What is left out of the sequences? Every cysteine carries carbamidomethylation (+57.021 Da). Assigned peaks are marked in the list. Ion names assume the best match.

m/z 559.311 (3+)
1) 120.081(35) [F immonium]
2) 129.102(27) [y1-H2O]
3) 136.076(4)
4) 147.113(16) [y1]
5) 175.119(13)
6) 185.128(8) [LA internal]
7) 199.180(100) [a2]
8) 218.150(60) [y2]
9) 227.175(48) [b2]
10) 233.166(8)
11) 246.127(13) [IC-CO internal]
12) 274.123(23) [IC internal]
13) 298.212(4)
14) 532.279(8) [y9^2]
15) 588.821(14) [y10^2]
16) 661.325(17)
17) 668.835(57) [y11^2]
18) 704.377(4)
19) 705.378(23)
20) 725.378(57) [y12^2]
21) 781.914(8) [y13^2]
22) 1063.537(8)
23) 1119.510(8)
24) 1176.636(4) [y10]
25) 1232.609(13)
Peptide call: LLICLAVQRFEDAK (prob. 0.99)
Formula: C75H126N20O21S | Monoisotopic mass: 1674.9127 Da | Intensity explained: 82% | Bond coverage: 7 of 13 | Protein match: Cofactor of beta-methylthiolation of ribosomal protein S12 (ycaO, Q88GU7) | Protein's organism: Pseudomonas putida | Neutral mass: 1674.911 Da | Residues whose order the peaks leave open: A6-D12

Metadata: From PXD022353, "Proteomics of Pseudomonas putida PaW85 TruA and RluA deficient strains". The origin of the sample is Pseudomonas putida KT2440. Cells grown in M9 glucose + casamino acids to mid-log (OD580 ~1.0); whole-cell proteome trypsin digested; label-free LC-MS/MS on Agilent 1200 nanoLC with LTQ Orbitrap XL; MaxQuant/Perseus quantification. Conditions of this sample: strain: PaW85 (KT2440 isogenic); material: whole cells; genotype: wild type; medium: M9 glucose + casamino acids; time: mid-log phase. Protein cleavage by trypsin. Source instrument: LTQ Orbitrap XL.